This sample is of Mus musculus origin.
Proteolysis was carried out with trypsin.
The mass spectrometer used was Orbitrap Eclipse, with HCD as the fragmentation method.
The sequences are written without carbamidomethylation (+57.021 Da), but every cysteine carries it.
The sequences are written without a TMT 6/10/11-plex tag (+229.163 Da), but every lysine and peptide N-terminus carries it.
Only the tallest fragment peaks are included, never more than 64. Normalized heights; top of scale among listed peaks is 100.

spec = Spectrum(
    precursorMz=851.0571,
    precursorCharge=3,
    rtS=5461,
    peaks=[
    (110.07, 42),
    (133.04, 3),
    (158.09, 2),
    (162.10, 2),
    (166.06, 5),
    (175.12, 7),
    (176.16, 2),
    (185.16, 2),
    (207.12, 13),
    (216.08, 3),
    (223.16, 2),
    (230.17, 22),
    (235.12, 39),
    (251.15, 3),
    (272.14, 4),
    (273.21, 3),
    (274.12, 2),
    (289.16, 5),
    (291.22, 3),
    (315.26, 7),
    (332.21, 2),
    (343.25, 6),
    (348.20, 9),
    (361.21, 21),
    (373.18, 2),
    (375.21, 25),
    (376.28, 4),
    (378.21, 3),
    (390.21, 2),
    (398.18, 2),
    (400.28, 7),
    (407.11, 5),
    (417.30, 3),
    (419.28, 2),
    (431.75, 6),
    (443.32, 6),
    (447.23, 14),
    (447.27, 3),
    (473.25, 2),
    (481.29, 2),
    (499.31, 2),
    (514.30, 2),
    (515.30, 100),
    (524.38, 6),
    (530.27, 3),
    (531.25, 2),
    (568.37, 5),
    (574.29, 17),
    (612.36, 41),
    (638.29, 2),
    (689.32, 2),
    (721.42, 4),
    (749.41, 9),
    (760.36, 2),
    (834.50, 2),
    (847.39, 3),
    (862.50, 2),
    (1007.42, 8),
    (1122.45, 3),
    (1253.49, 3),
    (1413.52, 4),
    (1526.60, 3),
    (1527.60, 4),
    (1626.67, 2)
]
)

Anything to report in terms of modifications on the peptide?
Yes, it is modified: oxidation on M17.

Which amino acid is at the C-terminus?
R, that is, arginine.

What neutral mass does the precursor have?
Taking the proton mass 1.00728 off the m/z and then multiplying by 3 gives 2550.149 Da.

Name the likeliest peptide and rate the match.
{"IGDPHLVICMDCSADTM[+15.9949]TNR": "85%", "IGDPHLVICM[+15.9949]DCSADTMTNR": "15%"}
These differ only in where the modification sits.

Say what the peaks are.
Imm-H = 110.07, Imm-C(cam) = 133.04, y1-17 = 158.09, y1 = 175.12, internal-PH-28 = 207.12, internal-HL-28 = 223.16, cleaved tag = 230.17, internal-PH = 235.12, internal-HL = 251.15, y2-17 = 272.14, internal-IC = 274.12, y2 = 289.16, a1 = 315.26, b1 = 343.25, internal-PHL = 348.20, y3-17 = 373.18, b5(2+) = 375.21, y3 = 390.21, b2 = 400.28, internal-CMD = 407.11, b6(2+) = 431.75, internal-PHLV = 447.27, y4-64 = 473.25, b7(2+) = 481.29, b3 = 515.30, y5-64 = 574.29, b4 = 612.36, y5 = 638.29, y6-64 = 689.32, a5 = 721.42, b5 = 749.41, y7-64 = 760.36, a6 = 834.50, y8-64 = 847.39, b6 = 862.50, y9-64 = 1007.42, y10-64 = 1122.45, y11-64 = 1253.49, y12-64 = 1413.52, y13-64 = 1526.60, y13-64 13C = 1527.60